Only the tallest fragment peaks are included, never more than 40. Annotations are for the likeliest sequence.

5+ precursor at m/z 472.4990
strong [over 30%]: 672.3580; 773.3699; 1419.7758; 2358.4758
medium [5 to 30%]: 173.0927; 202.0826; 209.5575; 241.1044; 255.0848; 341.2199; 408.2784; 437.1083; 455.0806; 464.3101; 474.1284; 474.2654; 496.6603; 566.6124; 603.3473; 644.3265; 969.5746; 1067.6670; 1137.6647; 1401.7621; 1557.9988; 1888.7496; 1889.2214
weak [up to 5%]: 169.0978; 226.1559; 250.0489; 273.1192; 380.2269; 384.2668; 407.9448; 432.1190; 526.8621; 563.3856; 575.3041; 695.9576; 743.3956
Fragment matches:
y5: 603.3473
y9: 969.5746
y11 +PA: 1137.6647
b2 +PK: 226.1559
b11+++: 384.2668
b12+++ +A: 407.9448
b16: 1557.9988
precursor: 2358.4758
Matches: {"PKGKKAKGKKVAPAPAVVKKQEA": "90%"}
Modified residues: none
Error: -2.1 ppm

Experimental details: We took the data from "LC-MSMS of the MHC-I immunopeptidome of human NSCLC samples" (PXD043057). Sample species: Homo sapiens. The sample: material: lung tumor tissue; clinical group: non-small cell lung carcinoma; extract: MHC class I immunoprecipitation (W6/32), eluted peptides. The peptides were not produced by a protease digestion step. Which instrument? orbitrap.